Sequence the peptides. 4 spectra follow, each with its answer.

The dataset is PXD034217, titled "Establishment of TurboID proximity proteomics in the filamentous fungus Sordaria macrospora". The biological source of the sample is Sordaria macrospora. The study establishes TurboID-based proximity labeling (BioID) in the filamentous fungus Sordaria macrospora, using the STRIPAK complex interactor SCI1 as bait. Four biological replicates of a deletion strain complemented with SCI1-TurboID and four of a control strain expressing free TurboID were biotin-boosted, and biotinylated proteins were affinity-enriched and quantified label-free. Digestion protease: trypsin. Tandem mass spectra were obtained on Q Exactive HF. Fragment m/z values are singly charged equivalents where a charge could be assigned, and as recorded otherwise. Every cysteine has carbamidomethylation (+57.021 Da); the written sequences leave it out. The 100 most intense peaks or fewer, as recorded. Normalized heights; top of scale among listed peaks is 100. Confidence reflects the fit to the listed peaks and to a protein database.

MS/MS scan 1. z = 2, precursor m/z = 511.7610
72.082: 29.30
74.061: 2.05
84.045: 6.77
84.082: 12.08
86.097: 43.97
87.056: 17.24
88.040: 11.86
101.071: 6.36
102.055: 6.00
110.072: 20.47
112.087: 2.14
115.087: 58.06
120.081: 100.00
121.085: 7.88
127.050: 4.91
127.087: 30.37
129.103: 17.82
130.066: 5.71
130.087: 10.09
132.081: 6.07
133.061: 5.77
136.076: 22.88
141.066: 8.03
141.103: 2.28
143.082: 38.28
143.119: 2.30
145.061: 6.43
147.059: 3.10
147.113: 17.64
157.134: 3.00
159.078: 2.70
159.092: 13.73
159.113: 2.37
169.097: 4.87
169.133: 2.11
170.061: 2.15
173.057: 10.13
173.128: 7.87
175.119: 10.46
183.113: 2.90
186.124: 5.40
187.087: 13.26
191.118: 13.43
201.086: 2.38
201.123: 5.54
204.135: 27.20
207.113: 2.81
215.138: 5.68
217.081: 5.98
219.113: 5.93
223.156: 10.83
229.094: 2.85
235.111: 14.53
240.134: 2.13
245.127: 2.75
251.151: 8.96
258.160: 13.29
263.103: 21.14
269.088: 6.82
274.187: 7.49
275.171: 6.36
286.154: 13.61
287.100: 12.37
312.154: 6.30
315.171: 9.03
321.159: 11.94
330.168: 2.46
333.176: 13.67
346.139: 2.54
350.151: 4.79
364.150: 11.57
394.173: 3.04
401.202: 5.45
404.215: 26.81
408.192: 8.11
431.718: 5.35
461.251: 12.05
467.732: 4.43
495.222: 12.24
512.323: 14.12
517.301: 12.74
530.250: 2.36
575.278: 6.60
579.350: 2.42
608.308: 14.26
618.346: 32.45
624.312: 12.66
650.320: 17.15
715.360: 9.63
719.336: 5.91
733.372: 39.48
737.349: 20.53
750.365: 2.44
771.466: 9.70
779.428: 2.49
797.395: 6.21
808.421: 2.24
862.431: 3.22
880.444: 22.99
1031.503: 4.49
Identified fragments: 147.113 is y1 +K | 204.135 is y2 +G | 333.176 is y3 +E | 404.215 is y4 +A | 517.301 is y5 +L | 618.346 is y6 +T | 733.372 is y7 +D | 880.444 is y8 +F | 143.082 is b2 +AA | 129.103 is y1-H2O | 130.087 is y1-NH3 | 186.124 is y2-H2O | 715.360 is y7-H2O | 862.431 is y8-H2O | 431.718 is y8-H2O²⁺ | 467.732 is y9-NH3²⁺ | 115.087 is a2 | 191.118 is int AF-CO | 201.086 is int AE | 215.138 is int TL | 217.081 is int DT | 219.113 is int AF | 263.103 is int FD | 312.154 is int DTL-H2O | 330.168 is int DTL | 346.139 is int FDT-H2O | 364.150 is int FDT | 401.202 is int DTLA | 74.061 is imm. T | 84.045 is imm. E-H2O | 84.082 is imm. K-NH3 | 86.097 is imm. L/I | 88.040 is imm. D | 102.055 is imm. E | 120.081 is imm. F | 121.085 is imm. F M+1
Assignment: AAFDTLAEGK
Conf.: 0.99
Molecular formula: C45H71N11O16 | Explained intensity: 53% | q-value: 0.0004 | Species: Sordaria macrospora

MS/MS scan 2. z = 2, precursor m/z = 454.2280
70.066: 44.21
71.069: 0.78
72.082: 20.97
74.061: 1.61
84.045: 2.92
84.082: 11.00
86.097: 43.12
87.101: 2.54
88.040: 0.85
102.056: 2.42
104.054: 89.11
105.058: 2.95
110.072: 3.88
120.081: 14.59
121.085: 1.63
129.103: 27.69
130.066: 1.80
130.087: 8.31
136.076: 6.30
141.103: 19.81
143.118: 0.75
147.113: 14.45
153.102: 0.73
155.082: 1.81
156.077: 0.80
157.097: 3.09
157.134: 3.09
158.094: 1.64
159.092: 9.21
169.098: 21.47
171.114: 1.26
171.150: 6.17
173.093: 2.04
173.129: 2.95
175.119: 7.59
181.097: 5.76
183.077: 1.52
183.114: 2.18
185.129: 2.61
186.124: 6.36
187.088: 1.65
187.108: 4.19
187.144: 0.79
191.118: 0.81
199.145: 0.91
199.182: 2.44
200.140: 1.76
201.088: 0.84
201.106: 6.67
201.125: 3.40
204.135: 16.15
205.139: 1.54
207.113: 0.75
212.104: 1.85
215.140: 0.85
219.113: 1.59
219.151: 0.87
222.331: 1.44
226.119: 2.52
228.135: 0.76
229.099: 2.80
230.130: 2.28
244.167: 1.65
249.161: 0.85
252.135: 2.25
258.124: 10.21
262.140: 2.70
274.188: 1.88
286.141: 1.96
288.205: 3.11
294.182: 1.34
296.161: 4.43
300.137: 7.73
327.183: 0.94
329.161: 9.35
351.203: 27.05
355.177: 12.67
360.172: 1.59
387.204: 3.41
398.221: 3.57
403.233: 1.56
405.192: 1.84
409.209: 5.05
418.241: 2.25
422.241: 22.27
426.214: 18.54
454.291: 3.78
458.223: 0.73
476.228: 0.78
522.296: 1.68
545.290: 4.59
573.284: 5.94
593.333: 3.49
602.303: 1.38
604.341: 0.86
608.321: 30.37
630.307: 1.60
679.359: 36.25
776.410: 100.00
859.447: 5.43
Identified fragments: 147.113 is y1 +K | 204.135 is y2 +G | 351.203 is y3 +F | 422.241 is y4 +A | 608.321 is y5 +W | 679.359 is y6 +A | 776.410 is y7 +P | 229.099 is b2 +MP | 300.137 is b3 +A | 129.103 is y1-H2O | 130.087 is y1-NH3 | 186.124 is y2-H2O | 187.108 is y2-NH3 | 201.106 is a2 | 141.103 is int PA-CO | 169.098 is int PA | 191.118 is int AF-CO | 219.113 is int AF | 230.130 is int AW-CO | 258.124 is int AW | 329.161 is int AWA | 355.177 is int PAW | 405.192 is int WAF | 426.214 is int PAWA | 476.228 is int AWAF | 573.284 is int PAWAF | 630.307 is int PAWAFG | 70.066 is imm. P | 84.082 is imm. K-NH3 | 104.054 is imm. M | 120.081 is imm. F | 159.092 is imm. W | 71.069 is imm. P M+1 | 105.058 is imm. M M+1 | 121.085 is imm. F M+1 | 205.139 is y2 M+1
Assignment: MPAWAFGK
Conf.: 0.99
Molecular formula: C44H62N10O9S | Explained intensity: 74% | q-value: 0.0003 | Species: Sordaria macrospora

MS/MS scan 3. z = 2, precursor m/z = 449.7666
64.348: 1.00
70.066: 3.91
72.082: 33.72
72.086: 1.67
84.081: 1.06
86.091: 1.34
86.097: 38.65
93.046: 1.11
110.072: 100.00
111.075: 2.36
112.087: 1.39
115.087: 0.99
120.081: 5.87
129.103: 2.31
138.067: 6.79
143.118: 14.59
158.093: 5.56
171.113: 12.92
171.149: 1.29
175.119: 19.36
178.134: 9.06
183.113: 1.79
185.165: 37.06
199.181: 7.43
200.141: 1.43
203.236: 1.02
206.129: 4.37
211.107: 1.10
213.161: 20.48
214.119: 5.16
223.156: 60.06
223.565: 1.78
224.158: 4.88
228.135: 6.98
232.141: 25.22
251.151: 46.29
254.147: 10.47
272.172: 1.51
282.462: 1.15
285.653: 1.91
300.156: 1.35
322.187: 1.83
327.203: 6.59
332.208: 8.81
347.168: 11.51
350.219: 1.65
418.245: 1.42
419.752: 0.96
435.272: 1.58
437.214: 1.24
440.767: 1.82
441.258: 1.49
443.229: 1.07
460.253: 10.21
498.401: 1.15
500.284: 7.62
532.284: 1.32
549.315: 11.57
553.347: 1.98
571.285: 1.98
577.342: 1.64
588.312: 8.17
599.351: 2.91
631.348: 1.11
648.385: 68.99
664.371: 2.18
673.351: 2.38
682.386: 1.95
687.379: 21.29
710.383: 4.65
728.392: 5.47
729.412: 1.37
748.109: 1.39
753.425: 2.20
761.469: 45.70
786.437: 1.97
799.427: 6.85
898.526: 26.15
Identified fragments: 175.119 is y1 +R | 322.187 is y2 +F | 435.272 is y3 +I | 549.315 is y4 +N | 648.385 is y5 +V | 761.469 is y6 +L | 251.151 is b2 +HL | 350.219 is b3 +V | 577.342 is b5 +NI | 158.093 is y1-NH3 | 418.245 is y3-NH3 | 532.284 is y4-NH3 | 332.208 is b3-H2O | 223.156 is a2 | 441.258 is precursor-NH3²⁺ | 898.526 is precursor | 185.165 is int LV-CO | 200.141 is int NI-CO | 213.161 is int LV | 214.119 is int VN | 228.135 is int NI | 327.203 is int LVN | 72.082 is imm. V | 86.097 is imm. L/I | 110.072 is imm. H | 112.087 is imm. R-NH3 | 120.081 is imm. F | 111.075 is imm. H M+1 | 224.158 is a2 M+1
Assignment: HLVNIFR
Conf.: 0.99
Molecular formula: C42H67N13O9 | Explained intensity: 72% | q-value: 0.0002

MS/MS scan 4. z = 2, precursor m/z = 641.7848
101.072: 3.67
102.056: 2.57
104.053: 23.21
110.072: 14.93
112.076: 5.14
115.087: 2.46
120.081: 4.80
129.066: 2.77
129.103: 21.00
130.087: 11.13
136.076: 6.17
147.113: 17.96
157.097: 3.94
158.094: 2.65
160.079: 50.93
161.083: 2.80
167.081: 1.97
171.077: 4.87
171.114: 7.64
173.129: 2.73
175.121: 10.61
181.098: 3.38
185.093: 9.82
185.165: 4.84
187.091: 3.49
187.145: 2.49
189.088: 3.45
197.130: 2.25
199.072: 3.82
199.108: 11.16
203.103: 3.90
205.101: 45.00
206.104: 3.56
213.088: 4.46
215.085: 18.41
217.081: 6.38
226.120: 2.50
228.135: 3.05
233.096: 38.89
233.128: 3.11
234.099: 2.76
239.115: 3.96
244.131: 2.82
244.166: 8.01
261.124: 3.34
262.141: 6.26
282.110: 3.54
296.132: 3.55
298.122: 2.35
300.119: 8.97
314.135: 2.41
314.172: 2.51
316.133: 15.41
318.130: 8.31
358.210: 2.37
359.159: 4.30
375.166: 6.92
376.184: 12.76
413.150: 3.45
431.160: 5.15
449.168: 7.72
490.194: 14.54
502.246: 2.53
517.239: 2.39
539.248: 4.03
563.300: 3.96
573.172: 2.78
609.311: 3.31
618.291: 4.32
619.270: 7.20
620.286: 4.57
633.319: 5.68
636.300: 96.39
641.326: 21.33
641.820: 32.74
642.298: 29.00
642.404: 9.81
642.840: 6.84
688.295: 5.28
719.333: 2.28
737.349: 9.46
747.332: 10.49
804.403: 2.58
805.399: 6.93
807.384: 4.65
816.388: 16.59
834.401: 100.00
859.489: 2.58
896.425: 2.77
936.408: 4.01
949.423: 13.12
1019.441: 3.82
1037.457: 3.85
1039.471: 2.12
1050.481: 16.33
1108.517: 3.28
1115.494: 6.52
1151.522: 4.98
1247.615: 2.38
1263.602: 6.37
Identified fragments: 147.113 is y1 +K | 262.141 is y2 +D | 376.184 is y3 +N | 539.248 is y4 +Y | 636.300 is y5 +P | 737.349 is y6 +T | 834.401 is y7 +P | 949.423 is y8 +D | 1050.481 is y9 +T | 1151.522 is y10 +T | 233.096 is b2 +MT | 449.168 is b4 +TD | 129.103 is y1-H2O | 130.087 is y1-NH3 | 244.131 is y2-H2O | 359.159 is y3-NH3 | 618.291 is y5-H2O | 619.270 is y5-NH3 | 719.333 is y6-H2O | 816.388 is y7-H2O | 215.085 is b2-H2O | 316.133 is b3-H2O | 431.160 is b4-H2O | 205.101 is a2 | 171.114 is int PT-CO | 181.098 is int PT-H2O | 185.093 is int DP-CO | 189.088 is int TD-CO | 199.072 is int TD-H2O | 199.108 is int PT | 203.103 is int TT | 213.088 is int DP | 217.081 is int TD | 233.128 is int PY-CO | 261.124 is int PY | 300.119 is int TTD-H2O | 314.135 is int TDP | 318.130 is int TTD | 375.166 is int PYN | 490.194 is int PYND | 688.295 is int PTPYND | 104.053 is imm. M | 136.076 is imm. Y | 206.104 is a2 M+1 | 234.099 is b2 M+1
Assignment: MTTDPTPYNDK
Conf.: 0.99
Molecular formula: C54H83N13O21S | Explained intensity: 64% | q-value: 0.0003 | Species: Sordaria macrospora